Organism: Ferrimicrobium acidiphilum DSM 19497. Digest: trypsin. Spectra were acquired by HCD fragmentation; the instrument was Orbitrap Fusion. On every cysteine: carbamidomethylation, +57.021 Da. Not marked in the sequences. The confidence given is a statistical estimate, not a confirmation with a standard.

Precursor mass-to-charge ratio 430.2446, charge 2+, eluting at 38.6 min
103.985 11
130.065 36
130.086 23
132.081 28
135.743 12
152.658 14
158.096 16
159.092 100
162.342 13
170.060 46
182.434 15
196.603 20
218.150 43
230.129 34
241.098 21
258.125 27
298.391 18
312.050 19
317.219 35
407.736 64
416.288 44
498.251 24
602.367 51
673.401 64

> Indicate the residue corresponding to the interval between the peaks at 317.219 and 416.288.
That is a gap of 99.069, so it matches valine (V) (residue mass 99.068).

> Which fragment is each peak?
imm(W) (159.092) | y6 (673.401) | y5 (602.367) | y4 (416.288) | y2 (218.150) | y3 (317.219) | a2 (230.129) | b2 (258.125) | y1-NH3 (130.086)

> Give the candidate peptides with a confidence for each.
  WAWVVAK (99%)

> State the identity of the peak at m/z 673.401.
The peak at m/z 673.401 is assigned to y6, which represents the last 6 residues (AWVVAK), charge 1+.

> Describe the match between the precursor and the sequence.
From the calculated m/z, 430.2449, an error of -0.7 ppm follows.

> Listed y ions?
y2, y3, y4, y5 and y6.